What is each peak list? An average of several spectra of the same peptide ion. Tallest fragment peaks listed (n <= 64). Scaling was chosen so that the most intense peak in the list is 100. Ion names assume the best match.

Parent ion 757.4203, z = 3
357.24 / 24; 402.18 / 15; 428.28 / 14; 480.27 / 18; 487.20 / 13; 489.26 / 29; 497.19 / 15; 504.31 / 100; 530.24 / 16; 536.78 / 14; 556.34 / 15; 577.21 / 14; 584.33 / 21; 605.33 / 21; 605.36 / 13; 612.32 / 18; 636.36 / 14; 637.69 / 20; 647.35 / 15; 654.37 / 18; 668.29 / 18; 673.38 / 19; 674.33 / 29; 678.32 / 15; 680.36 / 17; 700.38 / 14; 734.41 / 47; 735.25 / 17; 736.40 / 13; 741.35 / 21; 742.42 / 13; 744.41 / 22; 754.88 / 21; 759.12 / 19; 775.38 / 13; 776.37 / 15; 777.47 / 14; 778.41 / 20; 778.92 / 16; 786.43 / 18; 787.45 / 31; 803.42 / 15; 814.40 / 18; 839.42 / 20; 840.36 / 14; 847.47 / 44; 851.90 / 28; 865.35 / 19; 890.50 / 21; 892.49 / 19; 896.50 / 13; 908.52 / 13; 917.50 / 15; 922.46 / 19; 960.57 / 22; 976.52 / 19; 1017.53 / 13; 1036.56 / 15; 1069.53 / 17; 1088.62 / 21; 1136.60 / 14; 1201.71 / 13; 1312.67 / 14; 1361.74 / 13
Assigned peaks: 357.24: y(3)+, 504.31: y(4)+, 734.41: y(6)+, 847.47: y(7)+, 960.57: y(8)+, 1088.62: y(9)+, 1201.71: y(10)+, 1361.74: y(11)+, 786.43: y(13)++, 584.33: b(6)+, 1069.53: b(10)+, 777.47: y(13)-H2O++, 778.41: b(8)-H2O+, 892.49: b(9)-NH3+, 556.34: a(6)+, 402.18: internal-C[Carbamidomethyl]IQ, 612.32: internal-PLC[Carbamidomethyl]IQ
Candidate: QTIAGLN[Deamidated]PLC[Carbamidomethyl]IQLLTEFPIK, probability 0.90; or Q[Deamidated]TIAGLNPLC[Carbamidomethyl]IQLLTEFPIK, probability 0.05
The peaks do not settle the modification site.
Modifications: deamidation on N7 and carbamidomethylation on C10 | Elemental formula: C104H172N24O30S | Calculated mass: 2269.2392 Da | Bond coverage: 10 of 19

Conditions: Species: Zea mays. Which fragmentation method? CID.